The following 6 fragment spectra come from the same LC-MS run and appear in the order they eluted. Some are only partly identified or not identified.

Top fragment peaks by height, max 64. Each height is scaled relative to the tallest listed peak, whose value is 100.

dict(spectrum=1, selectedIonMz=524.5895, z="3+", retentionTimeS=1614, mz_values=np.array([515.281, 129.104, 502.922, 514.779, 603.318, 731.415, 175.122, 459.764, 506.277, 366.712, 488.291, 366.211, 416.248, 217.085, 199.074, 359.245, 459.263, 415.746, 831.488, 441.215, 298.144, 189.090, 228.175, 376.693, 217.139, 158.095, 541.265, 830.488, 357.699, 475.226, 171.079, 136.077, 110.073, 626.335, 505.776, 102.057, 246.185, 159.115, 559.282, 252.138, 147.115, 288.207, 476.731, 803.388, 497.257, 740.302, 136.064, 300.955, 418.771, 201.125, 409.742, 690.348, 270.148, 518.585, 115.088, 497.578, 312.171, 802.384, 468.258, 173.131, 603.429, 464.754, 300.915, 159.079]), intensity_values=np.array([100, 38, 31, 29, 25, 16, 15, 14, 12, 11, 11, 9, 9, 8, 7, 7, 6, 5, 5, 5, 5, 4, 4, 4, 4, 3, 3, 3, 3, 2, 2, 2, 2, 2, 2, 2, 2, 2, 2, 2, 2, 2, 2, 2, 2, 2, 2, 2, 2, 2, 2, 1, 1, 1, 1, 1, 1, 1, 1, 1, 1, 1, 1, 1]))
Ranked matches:
* RGLM[Oxidation]TDEERYER picked at isotope +1: 45%
* another sequence or form: 55%
Assignments:
| m/z | ion |
|---|---|
| 175.12 | y1 |
| 441.22 | y6++ |
| 376.69 | y5++ |
| 158.10 | y1-NH3 |
| 136.08 | imm. Y |
| 102.06 | imm. E |
| 312.17 | y4++ |

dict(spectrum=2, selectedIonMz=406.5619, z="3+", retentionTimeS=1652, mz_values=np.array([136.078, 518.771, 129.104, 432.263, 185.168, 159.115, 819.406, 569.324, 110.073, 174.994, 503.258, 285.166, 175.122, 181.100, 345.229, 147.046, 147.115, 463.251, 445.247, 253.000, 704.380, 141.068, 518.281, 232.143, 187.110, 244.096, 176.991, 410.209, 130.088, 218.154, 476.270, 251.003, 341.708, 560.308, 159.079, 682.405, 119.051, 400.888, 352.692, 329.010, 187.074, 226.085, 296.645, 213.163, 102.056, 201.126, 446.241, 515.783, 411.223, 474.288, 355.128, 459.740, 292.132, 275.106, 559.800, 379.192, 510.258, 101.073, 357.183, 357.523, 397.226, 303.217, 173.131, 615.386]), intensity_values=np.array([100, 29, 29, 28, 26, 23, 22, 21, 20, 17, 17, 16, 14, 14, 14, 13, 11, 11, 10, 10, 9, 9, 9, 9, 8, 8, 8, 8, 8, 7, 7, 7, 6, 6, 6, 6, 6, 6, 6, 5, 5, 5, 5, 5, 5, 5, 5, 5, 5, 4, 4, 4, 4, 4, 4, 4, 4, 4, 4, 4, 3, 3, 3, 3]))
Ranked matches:
* VLSVDTEK[Carbamidomethyl]NR: 70%
* another sequence or form: 30%
Assignments:
| m/z | ion |
|---|---|
| 185.17 | a2 |
| 819.41 | y6 |
| 503.26 | y8++ |
| 175.12 | y1 |
| 704.38 | y5 |
| 410.21 | y6++ |
| 400.89 | parent-NH3+++ |
| 352.69 | y5++ |
| 213.16 | b2 |
| 102.06 | imm. E |
| 474.29 | y3 |
| 459.74 | y7++ |
| 559.80 | y9++ |

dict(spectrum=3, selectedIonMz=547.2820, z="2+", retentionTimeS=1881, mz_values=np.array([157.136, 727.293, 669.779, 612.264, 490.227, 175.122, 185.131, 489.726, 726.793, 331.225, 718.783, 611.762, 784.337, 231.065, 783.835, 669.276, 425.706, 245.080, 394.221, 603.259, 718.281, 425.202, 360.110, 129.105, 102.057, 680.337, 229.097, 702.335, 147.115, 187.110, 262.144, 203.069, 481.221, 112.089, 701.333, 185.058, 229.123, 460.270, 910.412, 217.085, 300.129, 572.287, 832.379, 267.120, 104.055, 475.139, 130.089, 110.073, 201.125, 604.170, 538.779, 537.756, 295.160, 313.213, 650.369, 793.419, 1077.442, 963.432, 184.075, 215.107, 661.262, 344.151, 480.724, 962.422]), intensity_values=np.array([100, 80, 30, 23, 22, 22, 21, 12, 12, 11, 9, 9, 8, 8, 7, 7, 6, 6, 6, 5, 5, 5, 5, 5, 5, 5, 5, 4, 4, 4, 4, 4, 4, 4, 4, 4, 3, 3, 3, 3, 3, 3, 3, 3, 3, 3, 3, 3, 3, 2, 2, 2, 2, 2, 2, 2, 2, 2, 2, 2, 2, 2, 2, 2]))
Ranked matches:
* NNALGM[Oxidation]VETK picked at isotope +1: 30%
* another sequence or form: 70%
Assignments:
| m/z | ion |
|---|---|
| 129.11 | y1-H2O |
| 102.06 | imm. E |
| 680.34 | y6 |
| 229.10 | b2 |
| 147.12 | y1 |
| 300.13 | b3 |
| 104.06 | imm. M |
| 130.09 | y1-NH3 |
| 793.42 | y7 |

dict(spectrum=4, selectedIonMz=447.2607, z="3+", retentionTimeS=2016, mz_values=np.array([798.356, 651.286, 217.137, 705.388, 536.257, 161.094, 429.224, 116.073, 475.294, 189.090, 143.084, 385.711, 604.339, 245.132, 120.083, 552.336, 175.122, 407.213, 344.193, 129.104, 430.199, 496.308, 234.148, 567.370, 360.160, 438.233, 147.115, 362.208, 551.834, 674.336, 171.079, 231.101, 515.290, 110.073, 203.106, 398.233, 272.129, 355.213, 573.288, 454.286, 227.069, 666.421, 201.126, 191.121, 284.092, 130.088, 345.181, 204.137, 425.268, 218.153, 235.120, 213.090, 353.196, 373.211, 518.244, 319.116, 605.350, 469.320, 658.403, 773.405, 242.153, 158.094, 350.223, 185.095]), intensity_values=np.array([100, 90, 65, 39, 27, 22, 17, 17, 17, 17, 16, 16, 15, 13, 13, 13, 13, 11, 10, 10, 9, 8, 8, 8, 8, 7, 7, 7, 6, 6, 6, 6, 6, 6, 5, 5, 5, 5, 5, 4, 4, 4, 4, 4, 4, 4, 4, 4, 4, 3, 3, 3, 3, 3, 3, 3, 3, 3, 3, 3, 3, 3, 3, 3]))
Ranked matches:
* FRPGDTVIVHAK: 90%
Matched intensity: 10% | Cleavages seen: 7 of 11 | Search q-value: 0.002 | Protein's organism: Brochothrix thermosphacta
Assignments:
| m/z | ion |
|---|---|
| 120.08 | imm. F |
| 129.10 | y1-H2O |
| 567.37 | y5 |
| 147.12 | y1 |
| 674.34 | b6 |
| 110.07 | imm. H |
| 355.21 | y3 |
| 573.29 | b5 |
| 454.29 | y4 |
| 201.13 | y2-NH3 |
| 130.09 | y1-NH3 |
| 218.15 | y2 |
| 773.41 | b7 |

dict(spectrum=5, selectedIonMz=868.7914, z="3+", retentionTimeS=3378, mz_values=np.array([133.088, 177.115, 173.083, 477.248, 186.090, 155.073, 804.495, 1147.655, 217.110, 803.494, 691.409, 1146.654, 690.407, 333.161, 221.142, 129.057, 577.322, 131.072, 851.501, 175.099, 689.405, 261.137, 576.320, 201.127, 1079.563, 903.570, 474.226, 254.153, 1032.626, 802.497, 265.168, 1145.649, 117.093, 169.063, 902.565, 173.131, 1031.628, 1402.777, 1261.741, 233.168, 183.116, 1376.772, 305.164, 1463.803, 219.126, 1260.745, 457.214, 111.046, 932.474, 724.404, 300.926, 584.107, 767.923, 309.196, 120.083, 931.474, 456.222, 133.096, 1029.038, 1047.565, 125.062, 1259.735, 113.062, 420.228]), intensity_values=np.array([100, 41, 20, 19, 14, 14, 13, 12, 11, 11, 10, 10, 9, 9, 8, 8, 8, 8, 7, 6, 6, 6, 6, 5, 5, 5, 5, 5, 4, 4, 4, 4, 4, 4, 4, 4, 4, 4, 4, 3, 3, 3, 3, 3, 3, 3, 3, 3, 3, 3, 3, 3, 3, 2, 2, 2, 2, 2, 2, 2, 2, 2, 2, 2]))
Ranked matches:
* GQFITGM[Oxidation]AELHPDINYLGIEIQK picked at isotope +1: 55%
* another sequence or form: 45%
Assignments:
| m/z | ion |
|---|---|
| 186.09 | b2 |
| 333.16 | b3 |
| 1079.56 | y19++ |
| 169.06 | b2-NH3 |
| 1402.78 | y12 |
| 305.16 | a3 |
| 120.08 | imm. F |
| 1029.04 | y18++ |
| 1047.57 | y19-CH4SO++ |

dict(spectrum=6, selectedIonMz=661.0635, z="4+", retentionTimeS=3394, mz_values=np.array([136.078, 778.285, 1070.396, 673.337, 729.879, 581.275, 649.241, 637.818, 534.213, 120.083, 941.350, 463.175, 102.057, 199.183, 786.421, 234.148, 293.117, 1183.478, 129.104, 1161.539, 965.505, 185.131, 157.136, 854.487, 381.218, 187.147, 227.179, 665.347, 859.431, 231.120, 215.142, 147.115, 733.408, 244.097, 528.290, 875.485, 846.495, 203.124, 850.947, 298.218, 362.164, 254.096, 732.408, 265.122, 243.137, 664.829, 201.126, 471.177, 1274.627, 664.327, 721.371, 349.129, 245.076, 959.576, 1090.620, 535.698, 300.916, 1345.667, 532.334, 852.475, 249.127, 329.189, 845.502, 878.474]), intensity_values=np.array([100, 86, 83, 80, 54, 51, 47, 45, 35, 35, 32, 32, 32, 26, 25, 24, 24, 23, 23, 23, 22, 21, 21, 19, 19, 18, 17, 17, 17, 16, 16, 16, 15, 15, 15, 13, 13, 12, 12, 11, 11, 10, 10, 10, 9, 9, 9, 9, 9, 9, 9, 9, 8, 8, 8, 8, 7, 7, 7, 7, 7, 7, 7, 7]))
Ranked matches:
* HN[Ammonia-loss]NNADEYEIIALGNMGHHFFSK: 30%
* HNN[Ammonia-loss]NADEYEIIALGNMGHHFFSK: 30%
* HNNN[Ammonia-loss]ADEYEIIALGNMGHHFFSK: 15%
* another sequence or form: 25%
These differ only in where the modification sits.
Assignments (best match):
| m/z | ion |
|---|---|
| 136.08 | imm. Y |
| 778.29 | b7 |
| 1070.40 | b9 |
| 673.34 | y12++ |
| 729.88 | y13++ |
| 581.28 | y10++ |
| 649.24 | b6 |
| 637.82 | y11++ |
| 534.21 | b5 |
| 120.08 | imm. F |
| 941.35 | b8 |
| 463.18 | b4 |
| 102.06 | imm. E |
| 199.18 | internal II-CO |
| 786.42 | y14++ |
| 234.15 | y2 |
| 293.12 | internal EY |
| 1183.48 | b10 |
| 129.10 | y1-H2O |
| 1161.54 | y10 |
| 185.13 | internal IA |
| 157.14 | internal IA-CO |
| 381.22 | y3 |
| 227.18 | internal II |
| 665.35 | y5 |
| 859.43 | y7 |
| 215.14 | internal EI-CO |
| 147.12 | y1 |
| 528.29 | y4 |
| 850.95 | y15++ |
| 298.22 | internal IIA |
| 265.12 | internal EY-CO |
| 243.14 | internal EI |
| 664.83 | y12-NH3++ |
| 471.18 | b8++ |
| 1274.63 | y11 |
| 664.33 | y12-H2O++ |
| 721.37 | y13-NH3++ |
| 349.13 | b3 |
| 535.70 | b9++ |
| 1345.67 | y12 |

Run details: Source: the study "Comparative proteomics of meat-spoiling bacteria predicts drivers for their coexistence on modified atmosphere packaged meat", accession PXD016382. Sample details: material: bacterial cells; medium: meat simulation medium; time: exponential growth phase. Cleaved with trypsin. Tandem mass spectra were obtained on Q Exactive HF-X by means of HCD fragmentation.